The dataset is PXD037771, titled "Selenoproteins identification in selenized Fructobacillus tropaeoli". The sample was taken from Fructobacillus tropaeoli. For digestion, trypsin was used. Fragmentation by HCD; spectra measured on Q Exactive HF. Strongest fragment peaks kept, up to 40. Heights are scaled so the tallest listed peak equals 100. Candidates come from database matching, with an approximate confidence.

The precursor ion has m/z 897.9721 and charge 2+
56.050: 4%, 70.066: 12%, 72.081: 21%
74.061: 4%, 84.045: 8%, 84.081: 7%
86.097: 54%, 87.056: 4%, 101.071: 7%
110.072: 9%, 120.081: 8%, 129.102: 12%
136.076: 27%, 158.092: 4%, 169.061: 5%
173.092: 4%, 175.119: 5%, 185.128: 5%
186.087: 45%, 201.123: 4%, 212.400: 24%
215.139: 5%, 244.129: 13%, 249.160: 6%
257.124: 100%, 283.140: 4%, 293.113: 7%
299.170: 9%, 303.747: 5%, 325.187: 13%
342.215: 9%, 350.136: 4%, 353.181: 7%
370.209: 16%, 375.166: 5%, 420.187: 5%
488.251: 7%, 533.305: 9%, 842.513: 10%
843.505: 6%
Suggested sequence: ANALYEGAYPLVSALSR (confidence 55%)
Precursor neutral mass: 1793.930 Da
Peaks accounted for: 175.12 = y1 | 533.31 = y5 | 842.51 = y8 | 186.09 = b2 | 257.12 = b3 | 370.21 = b4 | 169.06 = b2-NH3 | 353.18 = b4-NH3 | 158.09 = a2 | 342.22 = a4 | 185.13 = int(AL) | 201.12 = int(LS) | 293.11 = int(YE) | 299.17 = int(NAL) | 350.14 = int(YEG) | 70.07 = imm(P) | 72.08 = imm(V) | 84.05 = imm(E-H2O) | 86.10 = imm(L/I) | 87.06 = imm(N) | 136.08 = imm(Y)